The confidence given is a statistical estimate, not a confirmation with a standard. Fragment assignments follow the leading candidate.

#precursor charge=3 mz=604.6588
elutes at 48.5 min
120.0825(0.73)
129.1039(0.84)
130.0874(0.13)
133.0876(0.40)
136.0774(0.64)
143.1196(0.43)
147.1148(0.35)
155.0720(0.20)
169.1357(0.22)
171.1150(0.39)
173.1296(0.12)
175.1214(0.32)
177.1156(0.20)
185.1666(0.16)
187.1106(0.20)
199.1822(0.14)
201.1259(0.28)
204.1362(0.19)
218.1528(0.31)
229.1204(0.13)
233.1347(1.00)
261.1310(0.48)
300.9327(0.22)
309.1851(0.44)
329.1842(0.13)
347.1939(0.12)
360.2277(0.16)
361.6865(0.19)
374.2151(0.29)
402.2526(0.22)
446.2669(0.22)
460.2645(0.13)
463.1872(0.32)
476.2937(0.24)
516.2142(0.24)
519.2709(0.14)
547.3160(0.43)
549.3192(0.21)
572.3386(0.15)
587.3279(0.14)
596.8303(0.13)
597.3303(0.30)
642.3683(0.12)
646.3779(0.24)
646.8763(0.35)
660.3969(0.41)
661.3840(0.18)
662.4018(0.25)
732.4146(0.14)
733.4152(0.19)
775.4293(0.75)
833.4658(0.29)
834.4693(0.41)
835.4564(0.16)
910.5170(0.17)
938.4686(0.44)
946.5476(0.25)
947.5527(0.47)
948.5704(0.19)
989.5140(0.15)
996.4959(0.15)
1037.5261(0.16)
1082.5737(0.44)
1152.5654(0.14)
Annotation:
y1 +K: 147.1148
y2 +A: 218.1528
y3 +E: 347.1939
y4 +V: 446.2669
y5 +T: 547.3160
y6 +L: 660.3969
y7 +D: 775.4293
y9 +DV: 989.5140
b4: 476.2937
b8: 938.4686
b9 +V: 1037.5261
b9^2: 519.2709
b10 +D: 1152.5654
y1-H2O: 129.1039
y1-NH3: 130.0874
y2-NH3: 201.1259
y3-H2O: 329.1842
b6-H2O: 642.3683
int PSYD: 463.1872
immonium F: 120.0825
immonium Y: 136.0774
Candidates, best first:
1. FKVTPSYDVDLTVEAK (prob. 0.99)
Bond coverage: 10 of 15
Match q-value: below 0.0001
Neutral mass: 1810.955 Da
Residues whose order the peaks leave open: F1-T4, P5-Y7

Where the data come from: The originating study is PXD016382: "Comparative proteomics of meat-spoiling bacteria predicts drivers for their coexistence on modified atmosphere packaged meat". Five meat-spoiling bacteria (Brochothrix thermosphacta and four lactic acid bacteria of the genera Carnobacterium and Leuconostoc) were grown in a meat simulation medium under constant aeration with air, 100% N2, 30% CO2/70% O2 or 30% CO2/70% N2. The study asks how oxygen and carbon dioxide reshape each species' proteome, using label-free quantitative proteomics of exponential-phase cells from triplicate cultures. The protease used was trypsin. The measurements used Q Exactive HF-X as the mass spectrometer and HCD for fragmentation.